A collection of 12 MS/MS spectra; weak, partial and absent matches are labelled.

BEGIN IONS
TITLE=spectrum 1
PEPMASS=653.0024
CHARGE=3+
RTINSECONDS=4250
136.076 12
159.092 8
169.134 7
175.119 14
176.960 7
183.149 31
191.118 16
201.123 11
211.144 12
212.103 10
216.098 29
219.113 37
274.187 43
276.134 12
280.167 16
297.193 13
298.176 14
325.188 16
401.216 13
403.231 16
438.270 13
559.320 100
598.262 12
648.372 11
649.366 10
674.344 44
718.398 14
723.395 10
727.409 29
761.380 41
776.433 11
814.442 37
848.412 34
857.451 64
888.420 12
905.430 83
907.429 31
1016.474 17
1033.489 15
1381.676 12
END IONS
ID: FAFPLSLFQGSSDGVEVR selected as M+1 (0.99)
Modified residues: none
Measured neutral mass: 1955.985 Da (M+1 peak)
Order not shown by the fragments: F1-A2, F3-L7, G14-V15
Interpreted peaks: 175.119 [y(1)] | 183.149 [internal-PL-CO] | 191.118 [a(2)] | 201.123 [internal-LS] | 211.144 [internal-PL] | 219.113 [b(2)] | 274.187 [y(2)] | 276.134 [internal-FQ] | 280.167 [y(5)++] | 298.176 [internal-PLS] | 403.231 [y(3)] | 559.320 [y(5)] | 674.344 [y(6)] | 761.380 [y(7)] | 776.433 [b(7)] | 848.412 [y(8)] | 905.430 [y(9)] | 1016.474 [y(10)-NH3] | 1033.489 [y(10)]

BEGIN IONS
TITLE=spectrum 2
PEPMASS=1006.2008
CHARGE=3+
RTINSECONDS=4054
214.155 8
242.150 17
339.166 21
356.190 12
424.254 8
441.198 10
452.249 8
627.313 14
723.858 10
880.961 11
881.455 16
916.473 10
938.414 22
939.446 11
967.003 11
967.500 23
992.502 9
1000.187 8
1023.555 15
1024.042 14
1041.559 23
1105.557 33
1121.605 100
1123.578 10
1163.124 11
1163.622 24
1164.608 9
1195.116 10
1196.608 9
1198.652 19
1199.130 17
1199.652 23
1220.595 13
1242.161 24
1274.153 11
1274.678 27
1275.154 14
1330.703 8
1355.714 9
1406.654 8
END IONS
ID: QLNLSAM(+15.99)PVLTAPQLIGLYIC(+57.02)EENRR selected as M+1 (0.90)
Modified residues: oxidation on M7 and carbamidomethylation on C21
Measured neutral mass: 3015.581 Da (M+1 peak)
Order not shown by the fragments: Q1-L2, S5-A6, P8-V9, P13-R26
Interpreted peaks: 214.155 [a(2)] | 242.150 [b(2)] | 339.166 [b(3)-NH3] | 356.190 [b(3)] | 452.249 [b(4)-NH3] | 880.961 [y(14)++] | 881.455 [y(14)++ isotope] | 916.473 [y(15)++] | 967.003 [y(16)++] | 967.500 [y(16)++ isotope] | 1000.187 [p-NH3+++] | 1023.555 [y(17)++] | 1121.605 [y(19)++] | 1163.124 [y(20)-CH4SO++] | 1163.622 [y(20)-CH4SO++ isotope] | 1195.116 [y(20)++] | 1242.161 [y(22)-CH4SO++] | 1274.153 [y(22)++] | 1330.703 [y(23)++]

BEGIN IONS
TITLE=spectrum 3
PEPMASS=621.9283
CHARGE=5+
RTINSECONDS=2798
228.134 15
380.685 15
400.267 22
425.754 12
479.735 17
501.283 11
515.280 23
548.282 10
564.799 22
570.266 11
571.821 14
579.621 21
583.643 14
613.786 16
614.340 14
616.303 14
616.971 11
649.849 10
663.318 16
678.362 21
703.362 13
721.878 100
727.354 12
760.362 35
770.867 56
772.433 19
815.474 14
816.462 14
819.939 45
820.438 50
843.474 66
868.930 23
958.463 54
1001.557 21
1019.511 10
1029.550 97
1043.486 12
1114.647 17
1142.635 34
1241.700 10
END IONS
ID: LIRPEYAWIVQPVSGAVYDRPGAS(+79.97)PKR (0.95)
Modified residues: phosphorylation on S24
Measured neutral mass: 3104.605 Da
Order not shown by the fragments: L1-Y6, P12-V13, G15-A16, Y18-S24, P25-R27
Interpreted peaks: 228.134 [internal-VQ] | 400.267 [y(3)] | 425.754 [y(8)-H3PO4++] | 515.280 [b(8)++] | 564.799 [y(10)-H3PO4++] | 571.821 [b(9)++] | 579.621 [y(16)+++] | 613.786 [y(10)++] | 614.340 [y(11)-H3PO4++] | 649.849 [y(12)-H3PO4++] | 663.318 [y(11)++] | 678.362 [y(13)-H3PO4++] | 721.878 [y(14)-H3PO4++] | 727.354 [y(13)++] | 760.362 [internal-PEYAWI] | 770.867 [y(14)++] | 772.433 [b(6)] | 815.474 [a(7)] | 819.939 [y(16)-H3PO4++] | 820.438 [y(16)-H3PO4++ isotope] | 843.474 [b(7)] | 868.930 [y(16)++] | 1001.557 [a(8)] | 1029.550 [b(8)] | 1114.647 [a(9)] | 1142.635 [b(9)] | 1241.700 [b(10)]

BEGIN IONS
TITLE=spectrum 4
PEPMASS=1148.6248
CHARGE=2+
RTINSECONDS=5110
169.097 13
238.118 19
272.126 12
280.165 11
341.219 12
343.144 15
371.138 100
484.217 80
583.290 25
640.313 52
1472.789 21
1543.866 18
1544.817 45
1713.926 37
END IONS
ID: C(+39.99)VGALVGLAVLELNNKEADSIK (0.35); another sequence or form (0.65)
Measured neutral mass: 2295.235 Da
Interpreted peaks: 341.219 [internal-VGAL] | 343.144 [a(4)] | 371.138 [b(4)] | 484.217 [b(5)] | 583.290 [b(6)] | 640.313 [b(7)] | 1472.789 [y(13)] | 1713.926 [y(16)]

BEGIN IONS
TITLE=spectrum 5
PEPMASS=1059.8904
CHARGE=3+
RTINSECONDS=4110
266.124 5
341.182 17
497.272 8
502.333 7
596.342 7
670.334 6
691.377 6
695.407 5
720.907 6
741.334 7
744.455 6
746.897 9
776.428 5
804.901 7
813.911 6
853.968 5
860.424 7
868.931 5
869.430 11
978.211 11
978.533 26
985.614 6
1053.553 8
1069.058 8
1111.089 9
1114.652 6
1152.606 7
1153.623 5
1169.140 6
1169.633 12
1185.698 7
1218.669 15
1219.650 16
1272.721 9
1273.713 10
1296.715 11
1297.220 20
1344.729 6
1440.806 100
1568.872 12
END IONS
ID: EDPDKGVVVQGLSFHQPASAEQLLEILTR selected as M+1 (0.90)
Modified residues: none
Measured neutral mass: 3176.649 Da (M+1 peak)
Order not shown by the fragments: E1-K5, G6-V7, V9-H15, P17-A18, Q22-L23, L24-E25, I26-R29
Interpreted peaks: 266.124 [internal-HQ] | 341.182 [internal-PDK] | 497.272 [internal-PDKGV] | 502.333 [y(4)] | 596.342 [internal-PDKGVV] | 720.907 [y(13)++] | 741.334 [b(7)] | 744.455 [y(6)] | 776.428 [y(14)-NH3++] | 804.901 [b(15)++] | 860.424 [b(16)-NH3++] | 868.931 [b(16)++] | 869.430 [b(16)++ isotope] | 985.614 [y(8)] | 1053.553 [p-H2O+++] | 1111.089 [y(20)-NH3++] | 1114.652 [y(9)] | 1169.140 [y(21)++] | 1169.633 [y(21)++ isotope] | 1185.698 [y(10)] | 1218.669 [y(22)++] | 1219.650 [b(12)-H2O] | 1272.721 [y(11)] | 1296.715 [y(24)++] | 1297.220 [y(24)++ isotope] | 1440.806 [y(13)] | 1568.872 [y(14)]

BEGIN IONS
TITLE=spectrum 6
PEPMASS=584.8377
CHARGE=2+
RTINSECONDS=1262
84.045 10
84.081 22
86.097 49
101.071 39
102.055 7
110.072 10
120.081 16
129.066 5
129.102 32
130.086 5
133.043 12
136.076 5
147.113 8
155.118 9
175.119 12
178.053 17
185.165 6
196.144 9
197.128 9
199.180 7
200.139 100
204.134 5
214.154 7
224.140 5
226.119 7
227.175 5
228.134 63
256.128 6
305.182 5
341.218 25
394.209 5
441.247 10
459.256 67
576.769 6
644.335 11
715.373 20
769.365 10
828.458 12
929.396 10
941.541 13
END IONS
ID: (+57.02)-AVLIAGQPGTGK (0.85); another sequence or form (0.15)
Modified residues: carbamidomethylation on the N-terminus
Measured neutral mass: 1167.661 Da
Order not shown by the fragments: G6-Q7, P8-G9
Interpreted peaks: 84.045 [imm(Q-NH3)] | 84.081 [imm(K-NH3)] | 86.097 [imm(L/I)] | 101.071 [a(1)] | 129.066 [b(1)] | 129.102 [y(1)-H2O] | 130.086 [y(1)-NH3] | 147.113 [y(1)] | 199.180 [internal-LI-CO] | 200.139 [a(2)] | 204.134 [y(2)] | 226.119 [internal-QP] | 227.175 [internal-LI] | 228.134 [b(2)] | 256.128 [internal-PGT] | 305.182 [y(3)] | 341.218 [b(3)] | 441.247 [y(5)-H2O] | 459.256 [y(5)] | 644.335 [y(7)] | 715.373 [y(8)] | 828.458 [y(9)] | 941.541 [y(10)]

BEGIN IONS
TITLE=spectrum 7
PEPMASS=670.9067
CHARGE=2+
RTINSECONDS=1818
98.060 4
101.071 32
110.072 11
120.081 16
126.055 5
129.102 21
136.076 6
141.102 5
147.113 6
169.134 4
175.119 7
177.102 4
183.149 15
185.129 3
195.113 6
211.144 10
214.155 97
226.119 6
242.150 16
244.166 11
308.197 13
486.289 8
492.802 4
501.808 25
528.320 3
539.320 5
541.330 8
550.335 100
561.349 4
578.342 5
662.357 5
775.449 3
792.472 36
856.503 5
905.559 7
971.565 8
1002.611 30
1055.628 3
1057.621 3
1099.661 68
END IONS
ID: (+57.02)-ALPPLPRPPTPK (0.70); another sequence or form (0.30)
Measured neutral mass: 1339.799 Da
Interpreted peaks: 101.071 [a(1)] | 129.102 [y(1)-H2O] | 147.113 [y(1)] | 183.149 [internal-LP-CO] | 195.113 [internal-PP] | 211.144 [internal-LP] | 214.155 [a(2)] | 242.150 [b(2)] | 244.166 [y(2)] | 308.197 [internal-LPP] | 492.802 [y(9)-H2O++] | 501.808 [y(9)++] | 539.320 [y(5)] | 541.330 [y(10)-H2O++] | 550.335 [y(10)++] | 561.349 [internal-PPLPR] | 775.449 [y(7)-NH3] | 792.472 [y(7)] | 905.559 [y(8)] | 1002.611 [y(9)] | 1099.661 [y(10)]

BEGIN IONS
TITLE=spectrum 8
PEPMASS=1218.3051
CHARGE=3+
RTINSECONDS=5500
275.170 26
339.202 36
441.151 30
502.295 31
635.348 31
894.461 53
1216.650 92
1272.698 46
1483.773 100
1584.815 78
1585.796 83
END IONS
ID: ASYDDIDDLVIPAPIQQLVTGQSGLFTQYNIQK selected as M+2 (0.55); another sequence or form (0.45)
Measured neutral mass: 3651.893 Da (M+2 peak)
Interpreted peaks: 275.170 [y(2)] | 339.202 [internal-PIQ] | 502.295 [y(4)] | 635.348 [internal-PAPIQQ] | 894.461 [y(7)] | 1272.698 [y(23)++] | 1483.773 [y(13)] | 1584.815 [y(14)]

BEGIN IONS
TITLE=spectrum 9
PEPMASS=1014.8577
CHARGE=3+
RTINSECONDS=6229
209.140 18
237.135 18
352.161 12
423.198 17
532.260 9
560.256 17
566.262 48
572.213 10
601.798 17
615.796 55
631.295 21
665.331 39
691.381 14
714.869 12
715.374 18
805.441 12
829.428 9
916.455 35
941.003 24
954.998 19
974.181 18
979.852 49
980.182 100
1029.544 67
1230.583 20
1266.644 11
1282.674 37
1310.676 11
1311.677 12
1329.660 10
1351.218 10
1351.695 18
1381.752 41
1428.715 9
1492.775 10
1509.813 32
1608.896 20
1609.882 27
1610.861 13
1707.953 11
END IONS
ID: HVDAHATLSD(-18.01)GVVVQVM(+15.99)GLLSNSGQPERK (0.15); HVDAHAT(-18.01)LSDGVVVQVM(+15.99)GLLSNSGQPERK (0.05); HVDAHATLSDGVVVQVM(+15.99)GLLSNSGQPE(-18.01)RK (0.05); another sequence or form (0.75)
The peaks do not settle the modification site.
Measured neutral mass: 3041.551 Da
Interpreted peaks for the first candidate: 209.140 [a(2)] | 237.135 [b(2)] | 352.161 [b(3)] | 423.198 [b(4)] | 532.260 [a(5)] | 560.256 [b(5)] | 631.295 [b(6)] | 1310.676 [y(25)++]

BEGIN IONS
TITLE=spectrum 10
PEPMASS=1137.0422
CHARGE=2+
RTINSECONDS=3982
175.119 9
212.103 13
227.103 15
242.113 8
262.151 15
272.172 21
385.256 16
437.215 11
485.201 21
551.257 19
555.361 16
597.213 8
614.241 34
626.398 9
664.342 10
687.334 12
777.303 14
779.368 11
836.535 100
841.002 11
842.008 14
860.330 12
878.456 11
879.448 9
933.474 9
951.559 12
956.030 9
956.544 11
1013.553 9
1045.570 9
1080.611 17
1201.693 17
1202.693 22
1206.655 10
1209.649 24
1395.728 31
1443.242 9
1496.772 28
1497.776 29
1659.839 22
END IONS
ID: (+57.02)-SPNEEYTWEEDPLAGIIPR (0.65); another sequence or form (0.35)
Measured neutral mass: 2272.070 Da
Interpreted peaks: 175.119 [y(1)] | 212.103 [internal-PN] | 242.113 [b(2)] | 272.172 [y(2)] | 385.256 [y(3)] | 485.201 [b(4)] | 555.361 [y(5)] | 597.213 [b(5)-NH3] | 614.241 [b(5)] | 626.398 [y(6)] | 777.303 [b(6)] | 836.535 [y(8)] | 951.559 [y(9)] | 1080.611 [y(10)] | 1209.649 [y(11)] | 1395.728 [y(12)] | 1496.772 [y(13)] | 1497.776 [y(13) isotope] | 1659.839 [y(14)]

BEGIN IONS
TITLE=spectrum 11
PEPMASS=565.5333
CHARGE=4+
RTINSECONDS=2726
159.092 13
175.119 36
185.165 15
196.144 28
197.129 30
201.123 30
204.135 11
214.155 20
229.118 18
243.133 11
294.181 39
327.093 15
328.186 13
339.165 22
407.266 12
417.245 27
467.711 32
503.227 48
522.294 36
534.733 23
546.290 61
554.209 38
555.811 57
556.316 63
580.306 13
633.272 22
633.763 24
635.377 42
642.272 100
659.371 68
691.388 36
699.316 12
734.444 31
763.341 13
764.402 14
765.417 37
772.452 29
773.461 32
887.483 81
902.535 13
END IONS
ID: (+57.02)-NTHATTHNAYDLEVIDIFK (0.15); NTHATTH(+57.02)NAYDLEVIDIFK (0.10); NTH(+57.02)ATTHNAYDLEVIDIFK (0.10); another sequence or form (0.65)
The peaks do not settle the modification site.
Measured neutral mass: 2258.104 Da
Interpreted peaks for the first candidate: 204.135 [y(3)++] | 294.181 [y(2)] | 328.186 [internal-VID] | 407.266 [y(3)] | 467.711 [b(8)++] | 503.227 [b(9)++] | 522.294 [y(4)] | 633.272 [b(11)-H2O++] | 633.763 [b(11)-NH3++] | 635.377 [y(5)] | 642.272 [b(11)++] | 734.444 [y(6)] | 763.341 [b(13)++]

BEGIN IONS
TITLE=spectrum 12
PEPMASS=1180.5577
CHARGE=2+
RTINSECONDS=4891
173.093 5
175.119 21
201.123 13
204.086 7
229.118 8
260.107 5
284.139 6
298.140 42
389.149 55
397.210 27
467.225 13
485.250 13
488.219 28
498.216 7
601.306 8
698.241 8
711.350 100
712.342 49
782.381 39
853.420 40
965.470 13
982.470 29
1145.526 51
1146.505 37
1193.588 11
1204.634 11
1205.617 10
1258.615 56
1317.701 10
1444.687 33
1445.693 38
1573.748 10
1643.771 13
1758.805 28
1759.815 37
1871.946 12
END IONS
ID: DLC(+57.02)VIDAQWLYEAAPEYFR selected as M+1 (0.99)
Modified residues: carbamidomethylation on C3
Measured neutral mass: 2359.101 Da (M+1 peak)
Order not shown by the fragments: D1-L2, A7-Q8, P15-E16, Y17-F18
Interpreted peaks: 175.119 [y(1)] | 201.123 [a(2)] | 229.118 [b(2)] | 260.107 [internal-C(+57.02)V] | 298.140 [internal-APE] | 389.149 [b(3)] | 485.250 [y(3)] | 488.219 [b(4)] | 601.306 [b(5)] | 711.350 [y(5)] | 782.381 [y(6)] | 853.420 [y(7)] | 982.470 [y(8)] | 1145.526 [y(9)] | 1258.615 [y(10)] | 1444.687 [y(11)] | 1445.693 [y(11) isotope] | 1643.771 [y(13)] | 1758.805 [y(14)] | 1759.815 [y(14) isotope]

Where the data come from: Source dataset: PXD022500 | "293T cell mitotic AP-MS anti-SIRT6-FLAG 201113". Sample from Homo sapiens. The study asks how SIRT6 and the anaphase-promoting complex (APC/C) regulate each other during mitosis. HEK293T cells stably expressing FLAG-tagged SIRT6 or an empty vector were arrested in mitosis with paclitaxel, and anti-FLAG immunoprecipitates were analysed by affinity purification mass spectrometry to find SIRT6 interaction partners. The peptides result from digestion with trypsin. Peptides were fragmented with HCD and the spectra were recorded on Q Exactive HF.